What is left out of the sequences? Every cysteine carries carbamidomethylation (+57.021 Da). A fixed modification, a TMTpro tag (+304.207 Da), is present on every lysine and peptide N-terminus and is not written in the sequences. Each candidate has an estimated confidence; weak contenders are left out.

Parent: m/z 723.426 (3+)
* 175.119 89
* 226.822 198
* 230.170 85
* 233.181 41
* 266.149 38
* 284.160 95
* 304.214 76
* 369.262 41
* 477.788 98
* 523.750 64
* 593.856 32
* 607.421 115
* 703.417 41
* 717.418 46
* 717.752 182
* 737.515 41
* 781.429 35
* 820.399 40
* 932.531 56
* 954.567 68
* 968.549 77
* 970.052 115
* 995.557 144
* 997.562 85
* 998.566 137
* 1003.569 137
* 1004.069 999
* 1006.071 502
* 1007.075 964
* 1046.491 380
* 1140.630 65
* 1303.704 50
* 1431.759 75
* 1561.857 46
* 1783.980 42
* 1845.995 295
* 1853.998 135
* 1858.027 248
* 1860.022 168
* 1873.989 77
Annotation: 175.119 y1, 607.421 y2, 304.214 y2++, 954.567 y5, 477.788 y5++, 1140.630 y7, 1303.704 y8, 1431.759 y9, 737.515 b1, 369.262 b1++, 1561.857 b8, 781.429 b8++, 717.418 parent-H2O+++, 717.752 parent-NH3+++
Proposed peptide: KQYGEAFEKR
Match confidence: confident
Other contenders: none in contention
Mods: only the fixed ones
Intensity explained: 17%
Backbone bonds with an ion: 6 of 9
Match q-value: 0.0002
Precursor neutral mass: 2167.256 Da

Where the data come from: Enzyme: trypsin. The data come from Orbitrap Fusion Lumos.